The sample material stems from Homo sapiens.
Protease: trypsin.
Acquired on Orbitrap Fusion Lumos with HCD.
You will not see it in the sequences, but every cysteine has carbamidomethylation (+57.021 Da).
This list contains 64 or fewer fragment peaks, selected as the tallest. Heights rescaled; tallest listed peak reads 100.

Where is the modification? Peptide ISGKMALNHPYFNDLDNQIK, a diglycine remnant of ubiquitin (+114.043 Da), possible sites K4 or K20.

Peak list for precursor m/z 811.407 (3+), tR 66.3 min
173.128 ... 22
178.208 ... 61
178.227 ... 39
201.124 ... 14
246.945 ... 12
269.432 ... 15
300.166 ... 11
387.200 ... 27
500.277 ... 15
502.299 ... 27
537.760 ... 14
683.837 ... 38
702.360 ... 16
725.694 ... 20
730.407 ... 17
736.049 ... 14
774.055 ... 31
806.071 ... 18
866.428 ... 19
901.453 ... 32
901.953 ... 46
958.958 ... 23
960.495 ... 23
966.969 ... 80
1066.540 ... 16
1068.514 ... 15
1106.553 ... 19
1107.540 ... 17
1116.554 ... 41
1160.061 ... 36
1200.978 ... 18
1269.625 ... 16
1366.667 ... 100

K4 is the modified position, so the peptide reads ISGK(gg)MALNHPYFNDLDNQIK. The site that agrees with y11^2+ at 683.837, y16^2+ at 966.969 and y11 at 1366.667 is K4 and not K20.

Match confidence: confident
Ion assignments:
| m/z | ion |
|---|---|
| 1366.667 | y11 |
| 966.969 | y16^2+ |
| 901.953 | y15^2+ isotope |
| 1116.554 | y18^2+ |
| 683.837 | y11^2+ |
| 1160.061 | y19^2+ |
| 901.453 | y15^2+ |
| 502.299 | y4 |
| 387.200 | int. SGK(gg) |
| 173.128 | a2 |
| 725.694 | y17^3+ |
| 1106.553 | y9 |
| 1107.540 | y18-H2O^2+ |
| 730.407 | y6 |
| 702.360 | b6 |
| 1269.625 | y10 |
| 1066.540 | b9 |
| 500.277 | b4 |
| 201.124 | b2 |
| 300.166 | y5-H2O^2+ |